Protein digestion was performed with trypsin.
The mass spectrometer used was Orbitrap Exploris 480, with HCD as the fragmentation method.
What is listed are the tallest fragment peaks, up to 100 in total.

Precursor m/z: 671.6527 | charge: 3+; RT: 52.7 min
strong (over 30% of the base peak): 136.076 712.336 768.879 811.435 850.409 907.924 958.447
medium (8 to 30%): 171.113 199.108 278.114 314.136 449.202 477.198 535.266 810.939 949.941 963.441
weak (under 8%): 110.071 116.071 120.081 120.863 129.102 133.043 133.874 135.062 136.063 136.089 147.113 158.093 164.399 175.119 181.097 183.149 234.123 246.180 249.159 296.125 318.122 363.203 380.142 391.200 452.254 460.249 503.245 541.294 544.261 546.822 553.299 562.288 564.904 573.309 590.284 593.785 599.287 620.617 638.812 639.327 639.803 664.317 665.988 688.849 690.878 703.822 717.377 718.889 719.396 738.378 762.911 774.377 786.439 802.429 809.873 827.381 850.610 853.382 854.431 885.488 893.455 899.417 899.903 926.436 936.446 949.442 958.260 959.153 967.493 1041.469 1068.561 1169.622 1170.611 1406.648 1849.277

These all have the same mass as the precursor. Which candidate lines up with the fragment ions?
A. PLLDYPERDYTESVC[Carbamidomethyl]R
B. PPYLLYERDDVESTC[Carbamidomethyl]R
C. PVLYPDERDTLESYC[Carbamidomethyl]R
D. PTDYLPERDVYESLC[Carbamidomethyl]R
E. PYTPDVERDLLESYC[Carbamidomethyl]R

Option D: PTDYLPERDVYESLC[Carbamidomethyl]R.

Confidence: high, 99%
Peak annotations: 133.043 is Imm-C(cam); 136.076 is Imm-Y; 158.093 is y1-NH3; 171.113 is a2; 175.119 is y1; 181.097 is b2-H2O; 199.108 is b2; 296.125 is b3-H2O; 314.136 is b3; 318.122 is y2-NH3; 449.202 is a4; 477.198 is b4; 535.266 is y4; 544.261 is b9++; 562.288 is a5; 590.284 is b5; 593.785 is b10++; 599.287 is y9++; 703.822 is y11-NH3++; 712.336 is y11++; 768.879 is y12++; 827.381 is y6; 850.409 is y13++; 899.417 is y14-NH3++; 907.924 is y14++; 926.436 is y7; 949.442 is y15-H2O++; 949.941 is y15-NH3++; 958.447 is y15++; 1041.469 is y8; 1406.648 is y11-NH3